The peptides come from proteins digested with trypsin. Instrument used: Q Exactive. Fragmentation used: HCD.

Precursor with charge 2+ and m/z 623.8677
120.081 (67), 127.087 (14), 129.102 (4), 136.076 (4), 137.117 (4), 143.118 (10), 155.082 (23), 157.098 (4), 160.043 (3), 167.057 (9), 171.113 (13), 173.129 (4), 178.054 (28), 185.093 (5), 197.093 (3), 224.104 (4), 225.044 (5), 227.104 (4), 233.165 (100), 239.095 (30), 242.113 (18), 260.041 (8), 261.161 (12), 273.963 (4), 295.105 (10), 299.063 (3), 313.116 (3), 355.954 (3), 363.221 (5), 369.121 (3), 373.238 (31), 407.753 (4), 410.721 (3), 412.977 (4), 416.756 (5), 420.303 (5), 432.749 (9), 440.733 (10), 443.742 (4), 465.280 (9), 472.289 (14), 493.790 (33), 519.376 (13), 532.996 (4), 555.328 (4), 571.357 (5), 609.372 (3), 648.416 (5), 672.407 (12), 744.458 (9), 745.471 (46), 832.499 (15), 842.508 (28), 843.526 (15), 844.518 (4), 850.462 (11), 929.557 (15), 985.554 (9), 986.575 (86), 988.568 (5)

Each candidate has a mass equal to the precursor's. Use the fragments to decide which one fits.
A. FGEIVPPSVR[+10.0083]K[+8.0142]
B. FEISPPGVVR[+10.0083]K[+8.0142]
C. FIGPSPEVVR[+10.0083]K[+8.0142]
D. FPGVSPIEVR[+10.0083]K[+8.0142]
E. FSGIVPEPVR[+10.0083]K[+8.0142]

C, that is, FIGPSPEVVR[+10.0083]K[+8.0142]. Ion matches (b and y): 1 for A, 2 for B, 12 for C, 1 for D and 2 for E.

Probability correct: 99%
Identified fragments: 120.081 = immonium F | 127.087 = GP-28 internal | 137.117 = y1-18 | 143.118 = IG-28 internal | 155.082 = GP internal | 157.098 = PS-28 internal | 171.113 = IG internal | 185.093 = PS internal | 224.104 = GPS-18 internal | 227.104 = PE internal | 233.165 = a2 | 242.113 = GPS internal | 261.161 = b2 | 373.238 = y6^2 | 407.753 = y7-18^2 | 416.756 = y7^2 | 420.303 = y3 | 465.280 = y8^2 | 493.790 = y9^2 | 519.376 = y4 | 648.416 = y5 | 745.471 = y6 | 832.499 = y7 | 929.557 = y8 | 986.575 = y9